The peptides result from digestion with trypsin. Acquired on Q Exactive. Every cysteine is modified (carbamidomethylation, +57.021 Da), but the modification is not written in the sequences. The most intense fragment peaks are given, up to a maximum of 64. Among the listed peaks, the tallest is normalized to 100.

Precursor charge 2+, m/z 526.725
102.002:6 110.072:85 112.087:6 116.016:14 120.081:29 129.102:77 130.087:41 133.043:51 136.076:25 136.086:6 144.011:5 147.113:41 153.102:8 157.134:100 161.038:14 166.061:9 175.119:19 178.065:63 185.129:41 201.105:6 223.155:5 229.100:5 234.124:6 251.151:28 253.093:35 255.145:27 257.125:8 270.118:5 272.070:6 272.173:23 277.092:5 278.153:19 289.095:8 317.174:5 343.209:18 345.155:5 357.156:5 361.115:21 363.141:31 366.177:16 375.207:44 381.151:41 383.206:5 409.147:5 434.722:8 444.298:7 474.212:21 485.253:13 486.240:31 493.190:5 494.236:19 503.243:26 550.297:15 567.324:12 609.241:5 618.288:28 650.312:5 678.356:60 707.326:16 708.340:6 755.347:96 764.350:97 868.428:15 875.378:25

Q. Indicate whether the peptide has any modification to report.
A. No, none to report.

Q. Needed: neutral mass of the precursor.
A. With 1.00728 as the proton mass, (m/z − 1.00728) × 2 = 1051.435 Da.

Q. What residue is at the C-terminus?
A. R, that is, arginine.

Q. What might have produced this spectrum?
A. CQGGFCAPR
Conf.: 0.99

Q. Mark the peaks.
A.
112.087	imm R-NH3
120.081	imm F
133.043	a1
175.119	y1
255.145	y2-NH3
272.070	b2-NH3
272.173	y2
289.095	b2
343.209	y3
503.243	y4
650.312	y5
707.326	y6
764.350	y7
875.378	y8-NH3
Probably mixed in: ALLHDQPMK, 2+, precursor 526.78. Ions: y1 147.113, b2 185.129, y2 278.153, y3 375.207, b5 550.297, y5 618.288, b6 678.356, y6 755.347